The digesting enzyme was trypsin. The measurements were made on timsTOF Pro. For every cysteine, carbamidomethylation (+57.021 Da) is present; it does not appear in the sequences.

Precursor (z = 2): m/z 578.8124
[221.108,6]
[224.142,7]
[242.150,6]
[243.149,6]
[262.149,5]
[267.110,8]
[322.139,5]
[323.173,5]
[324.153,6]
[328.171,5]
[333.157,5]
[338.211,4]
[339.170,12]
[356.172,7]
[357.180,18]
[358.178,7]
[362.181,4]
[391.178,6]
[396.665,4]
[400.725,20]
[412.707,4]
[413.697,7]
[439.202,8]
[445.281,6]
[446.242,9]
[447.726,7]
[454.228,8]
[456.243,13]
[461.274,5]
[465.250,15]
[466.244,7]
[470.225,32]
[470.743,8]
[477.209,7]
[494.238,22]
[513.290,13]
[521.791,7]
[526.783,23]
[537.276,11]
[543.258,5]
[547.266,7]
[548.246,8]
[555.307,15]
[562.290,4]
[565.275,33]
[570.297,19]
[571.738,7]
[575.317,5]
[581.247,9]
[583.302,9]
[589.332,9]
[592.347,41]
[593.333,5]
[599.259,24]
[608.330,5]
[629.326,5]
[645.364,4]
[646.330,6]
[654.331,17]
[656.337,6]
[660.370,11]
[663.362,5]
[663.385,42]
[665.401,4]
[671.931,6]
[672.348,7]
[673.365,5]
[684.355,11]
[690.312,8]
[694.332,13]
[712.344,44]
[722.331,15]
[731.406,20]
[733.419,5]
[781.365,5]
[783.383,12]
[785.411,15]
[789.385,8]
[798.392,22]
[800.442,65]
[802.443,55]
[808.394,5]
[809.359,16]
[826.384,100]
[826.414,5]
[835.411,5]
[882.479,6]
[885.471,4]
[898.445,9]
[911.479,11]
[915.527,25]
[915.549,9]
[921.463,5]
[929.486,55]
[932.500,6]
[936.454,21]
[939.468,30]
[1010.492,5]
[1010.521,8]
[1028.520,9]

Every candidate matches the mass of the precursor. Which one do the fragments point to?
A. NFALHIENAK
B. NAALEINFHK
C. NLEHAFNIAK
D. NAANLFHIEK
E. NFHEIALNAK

Answer C: NLEHAFNIAK. The b and y ions that match come to 6 for A, 2 for B, 16 for C, 3 for D and 5 for E.

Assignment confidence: 0.99
Fragment matches: EH internal 267.110 | AFN internal 333.157 | b3-H2O 339.170 | HAF internal 356.172 | b3 357.180 | y7^2 400.725 | b7^2 413.697 | y4 445.281 | AFNI internal 446.242 | y8-H2O^2 456.243 | y8^2 465.250 | a4 466.244 | b4-NH3 477.209 | b4 494.238 | y9^2 521.791 | a5 537.276 | b5-H2O 547.266 | b5-NH3 548.246 | b5 565.275 | precursor-NH3^2 570.297 | y5-NH3 575.317 | y5 592.347 | y6 663.385 | b6-H2O 694.332 | b6 712.344 | a7 798.392 | y7 800.442 | b7-NH3 809.359 | b7 826.384 | y8-H2O 911.479 | b8-H2O 921.463 | y8 929.486 | b8 939.468 | b9 1010.492